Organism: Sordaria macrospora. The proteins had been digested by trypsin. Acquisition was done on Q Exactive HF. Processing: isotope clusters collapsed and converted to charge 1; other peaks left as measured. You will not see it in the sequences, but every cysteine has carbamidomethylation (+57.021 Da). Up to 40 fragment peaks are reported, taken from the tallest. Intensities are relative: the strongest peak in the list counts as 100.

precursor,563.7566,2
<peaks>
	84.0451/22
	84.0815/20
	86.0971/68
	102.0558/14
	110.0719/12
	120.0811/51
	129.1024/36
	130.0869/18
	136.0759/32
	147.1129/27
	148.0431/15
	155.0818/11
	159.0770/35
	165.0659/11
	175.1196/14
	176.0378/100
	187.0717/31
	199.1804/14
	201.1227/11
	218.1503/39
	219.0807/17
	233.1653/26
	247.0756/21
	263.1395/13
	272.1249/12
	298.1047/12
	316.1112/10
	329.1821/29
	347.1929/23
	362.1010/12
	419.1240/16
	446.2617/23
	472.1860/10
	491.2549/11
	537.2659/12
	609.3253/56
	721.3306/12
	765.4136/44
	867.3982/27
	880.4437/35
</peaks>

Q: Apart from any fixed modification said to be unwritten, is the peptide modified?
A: Yes, formylation on the N-terminus and oxidation on M1.

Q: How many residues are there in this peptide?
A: The peptide is 10 residues long.

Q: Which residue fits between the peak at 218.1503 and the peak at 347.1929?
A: The residue mass of glutamate (E) is 129.0426, which matches the gap of 129.0426.

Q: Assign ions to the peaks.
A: y1 +K = 147.1129 | y2 +A = 218.1503 | y3 +E = 347.1929 | y4 +V = 446.2617 | y5 +Y = 609.3253 | y7 +GV = 765.4136 | y8 +D = 880.4437 | b1 +(fo)-M(ox) = 176.0378 | b2 +A = 247.0756 | b3 +D = 362.1010 | b4 +G = 419.1240 | y1-H2O = 129.1024 | y1-NH3 = 130.0869 | y2-NH3 = 201.1227 | y3-H2O = 329.1821 | b3-CH4SO = 298.1047 | a1 = 148.0431 | a2 = 219.0807 | int(AD-CO) = 159.0770 | int(AD) = 187.0717 | int(VY) = 263.1395 | int(DGV) = 272.1249 | E-H2O immonium = 84.0451 | K-NH3 immonium = 84.0815 | E immonium = 102.0558 | Y immonium = 136.0759

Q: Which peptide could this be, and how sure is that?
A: (fo)-M(ox)ADGVYVEAK - good, 90%

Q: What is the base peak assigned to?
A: The m/z 176.0378 peak is b1, meaning the first residue (M), charge 1+.

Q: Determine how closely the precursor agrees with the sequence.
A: -2.3 ppm, based on a calculated m/z of 563.7579.